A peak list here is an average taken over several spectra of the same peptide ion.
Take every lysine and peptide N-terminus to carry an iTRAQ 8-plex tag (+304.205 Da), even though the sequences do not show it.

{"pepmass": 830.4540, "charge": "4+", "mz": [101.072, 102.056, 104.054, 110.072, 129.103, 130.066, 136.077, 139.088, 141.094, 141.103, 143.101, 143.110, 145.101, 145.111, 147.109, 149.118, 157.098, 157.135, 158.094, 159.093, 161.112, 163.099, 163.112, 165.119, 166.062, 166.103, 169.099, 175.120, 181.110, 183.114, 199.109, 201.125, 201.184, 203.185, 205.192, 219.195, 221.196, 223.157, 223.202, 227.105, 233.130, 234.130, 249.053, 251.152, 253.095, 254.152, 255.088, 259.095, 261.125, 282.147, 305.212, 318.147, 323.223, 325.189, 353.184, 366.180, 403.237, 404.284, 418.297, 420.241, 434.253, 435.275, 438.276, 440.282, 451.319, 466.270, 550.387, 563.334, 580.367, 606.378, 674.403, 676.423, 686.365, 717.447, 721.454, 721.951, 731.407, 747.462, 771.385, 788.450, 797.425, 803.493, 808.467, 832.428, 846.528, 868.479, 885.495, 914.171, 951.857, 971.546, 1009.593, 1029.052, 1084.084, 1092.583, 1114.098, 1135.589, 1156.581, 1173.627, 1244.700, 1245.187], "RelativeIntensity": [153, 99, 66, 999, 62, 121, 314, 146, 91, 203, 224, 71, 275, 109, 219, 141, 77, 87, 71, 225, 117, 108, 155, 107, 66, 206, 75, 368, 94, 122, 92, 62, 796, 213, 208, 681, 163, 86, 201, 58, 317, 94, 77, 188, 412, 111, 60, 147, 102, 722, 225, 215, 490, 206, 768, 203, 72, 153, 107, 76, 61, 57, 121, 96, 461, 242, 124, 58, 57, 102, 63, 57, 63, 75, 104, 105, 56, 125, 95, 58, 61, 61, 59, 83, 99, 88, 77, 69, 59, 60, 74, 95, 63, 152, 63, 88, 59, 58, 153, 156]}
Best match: Q[-17.0265]VAAILHDPEASENDKYVALQFLR
Confidence: 90%
Could also be: none found
Modified residues: cyclisation to pyroglutamate on Q1
Elemental formula: C136[13C]14H236N38[15N]2O44
Calculated monoisotopic mass: 3317.7869 Da
Share of listed intensity explained: 19%
Cleavages seen: 9 of 23
Taxon: Escherichia coli
Interpreted peaks: 110.072: immonium H, 175.120: y1, 136.077: immonium Y, 305.212: tag ion, 101.072: immonium Q, 1092.583: y16 2+, 747.462: y6, 721.951: y9 2+ iso1, 721.454: y9 2+, 846.528: y7, 102.056: immonium E, 1009.593: y8, 158.094: y1-NH3, 1084.084: y16-NH3 2+, 563.334: y4, 435.275: y3, 676.423: y5

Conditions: The sample originates from Escherichia coli. The data were collected using HCD fragmentation.